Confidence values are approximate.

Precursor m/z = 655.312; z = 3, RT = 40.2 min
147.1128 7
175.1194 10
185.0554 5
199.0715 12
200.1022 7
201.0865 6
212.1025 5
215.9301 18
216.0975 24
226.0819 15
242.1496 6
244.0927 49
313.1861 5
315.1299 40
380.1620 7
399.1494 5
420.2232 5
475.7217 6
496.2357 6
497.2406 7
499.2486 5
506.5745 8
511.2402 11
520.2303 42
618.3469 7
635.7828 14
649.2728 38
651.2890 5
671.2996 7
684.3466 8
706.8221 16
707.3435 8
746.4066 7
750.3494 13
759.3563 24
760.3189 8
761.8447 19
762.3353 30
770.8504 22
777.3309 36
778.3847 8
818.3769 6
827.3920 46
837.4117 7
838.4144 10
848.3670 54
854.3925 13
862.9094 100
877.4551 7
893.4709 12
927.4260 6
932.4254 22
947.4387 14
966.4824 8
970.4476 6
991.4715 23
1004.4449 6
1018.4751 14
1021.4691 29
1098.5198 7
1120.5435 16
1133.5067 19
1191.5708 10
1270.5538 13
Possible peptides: not identified
Precursor neutral mass: 1962.914 Da

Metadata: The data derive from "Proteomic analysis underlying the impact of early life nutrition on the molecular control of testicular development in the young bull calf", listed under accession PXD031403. The sample was taken from Bos taurus. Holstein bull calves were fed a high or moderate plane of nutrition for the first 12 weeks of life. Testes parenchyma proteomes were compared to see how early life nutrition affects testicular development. Recorded for this sample: material: testes parenchyma. Enzyme used for proteolysis: trypsin. Fragmentation: HCD; instrument: Q Exactive.